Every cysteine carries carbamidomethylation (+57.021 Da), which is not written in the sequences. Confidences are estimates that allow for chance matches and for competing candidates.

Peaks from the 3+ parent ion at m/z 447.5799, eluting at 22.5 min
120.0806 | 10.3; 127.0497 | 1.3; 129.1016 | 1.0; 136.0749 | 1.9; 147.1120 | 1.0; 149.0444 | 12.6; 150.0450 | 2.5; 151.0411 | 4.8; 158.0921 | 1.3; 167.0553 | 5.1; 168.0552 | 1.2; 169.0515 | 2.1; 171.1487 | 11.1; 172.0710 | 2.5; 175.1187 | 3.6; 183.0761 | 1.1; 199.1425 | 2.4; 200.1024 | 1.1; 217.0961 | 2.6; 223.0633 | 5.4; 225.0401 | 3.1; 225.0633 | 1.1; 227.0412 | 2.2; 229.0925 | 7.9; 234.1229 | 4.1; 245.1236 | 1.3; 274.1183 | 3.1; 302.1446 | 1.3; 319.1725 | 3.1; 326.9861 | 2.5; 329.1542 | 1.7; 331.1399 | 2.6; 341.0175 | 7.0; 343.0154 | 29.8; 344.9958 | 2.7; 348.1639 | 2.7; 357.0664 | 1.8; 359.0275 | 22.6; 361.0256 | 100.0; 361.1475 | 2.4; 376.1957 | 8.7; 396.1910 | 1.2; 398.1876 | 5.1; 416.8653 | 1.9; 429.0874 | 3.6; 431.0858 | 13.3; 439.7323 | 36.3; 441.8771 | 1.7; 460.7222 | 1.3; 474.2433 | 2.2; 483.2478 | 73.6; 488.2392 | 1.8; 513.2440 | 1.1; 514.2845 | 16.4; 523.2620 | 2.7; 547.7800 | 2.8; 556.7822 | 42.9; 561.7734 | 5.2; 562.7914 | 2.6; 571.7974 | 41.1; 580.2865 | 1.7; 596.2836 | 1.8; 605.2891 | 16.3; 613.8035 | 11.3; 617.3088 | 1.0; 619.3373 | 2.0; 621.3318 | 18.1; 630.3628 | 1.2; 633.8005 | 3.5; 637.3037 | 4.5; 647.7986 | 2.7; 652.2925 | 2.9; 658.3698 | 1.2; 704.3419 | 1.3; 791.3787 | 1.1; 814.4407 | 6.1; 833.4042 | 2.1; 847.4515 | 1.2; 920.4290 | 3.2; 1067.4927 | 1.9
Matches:
1. VVDGRPSPTLGSR, near certain, 99%
Theoretical neutral mass: 1339.7208 Da | Mass error: -2.2 ppm | Observed mass: 1339.718 Da
Assignments:
m/z 571.7974: y11^2
m/z 621.3318: y12^2
m/z 514.2845: y10^2
m/z 171.1487: a2
m/z 814.4407: y8
m/z 175.1187: y1
m/z 319.1725: y3
m/z 562.7914: y11-H2O^2
m/z 199.1425: b2
m/z 158.0921: y1-NH3
m/z 245.1236: y2-NH3
m/z 302.1446: y3-NH3

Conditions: Protease for the digest: trypsin. MS instrument: LTQ Orbitrap Elite | fragmentation: HCD.